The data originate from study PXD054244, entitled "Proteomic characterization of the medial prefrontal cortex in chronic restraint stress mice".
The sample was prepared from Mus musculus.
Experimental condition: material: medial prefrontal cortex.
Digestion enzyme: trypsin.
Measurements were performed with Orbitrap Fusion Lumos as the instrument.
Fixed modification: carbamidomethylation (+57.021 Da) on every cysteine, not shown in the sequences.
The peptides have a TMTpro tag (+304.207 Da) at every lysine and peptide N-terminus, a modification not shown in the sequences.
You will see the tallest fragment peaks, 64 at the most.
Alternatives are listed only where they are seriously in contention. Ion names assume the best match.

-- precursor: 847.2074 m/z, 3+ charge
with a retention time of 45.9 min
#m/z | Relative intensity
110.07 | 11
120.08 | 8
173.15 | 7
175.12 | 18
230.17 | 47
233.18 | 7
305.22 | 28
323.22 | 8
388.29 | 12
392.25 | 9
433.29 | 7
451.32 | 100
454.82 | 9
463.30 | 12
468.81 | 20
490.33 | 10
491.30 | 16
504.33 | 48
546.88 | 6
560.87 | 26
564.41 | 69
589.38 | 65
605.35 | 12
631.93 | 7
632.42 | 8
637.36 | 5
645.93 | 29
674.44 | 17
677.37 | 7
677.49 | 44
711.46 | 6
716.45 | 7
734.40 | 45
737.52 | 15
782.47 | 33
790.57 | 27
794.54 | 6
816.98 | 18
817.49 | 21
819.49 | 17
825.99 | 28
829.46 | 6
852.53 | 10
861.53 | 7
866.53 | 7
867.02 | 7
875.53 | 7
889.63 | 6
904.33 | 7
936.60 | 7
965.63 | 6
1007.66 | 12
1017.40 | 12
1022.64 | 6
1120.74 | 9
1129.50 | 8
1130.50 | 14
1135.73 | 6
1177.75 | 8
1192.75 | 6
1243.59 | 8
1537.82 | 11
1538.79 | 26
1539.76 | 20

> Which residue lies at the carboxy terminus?
Lysine, i.e. K.

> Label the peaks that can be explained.
451.32: y1+ +K; 564.41: y2+ +I; 677.49: y3+ +L; 790.57: y4+ +I; 889.63: y5+ +V; 1192.75: y8+ +TDS; 737.52: b1+ +K; 794.54: b2+ +G; 433.29: b3++ +A; 936.60: b4+ +A; 468.81: b4++; 1007.66: b5+ +A; 504.33: b5++; 1120.74: b6+ +L; 560.87: b6++; 1177.75: b7+ +G; 589.38: b7++; 645.93: b8++ +I; 674.44: b9++ +G; 782.47: b11++ +TD; 825.99: b12++ +S; 875.53: b13++ +V; 716.45: b10-NH3++; 816.98: b12-H2O++; 866.53: b13-H2O++; 867.02: b13-NH3++; 305.22: tag ion; 817.49: b12-H2O++ iso1

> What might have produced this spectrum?
1. KGAAALGIGTDSVILIK	99%

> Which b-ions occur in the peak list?
b1, b2, b3, b4, b5, b6, b7, b8, b9, b11, b12 and b13.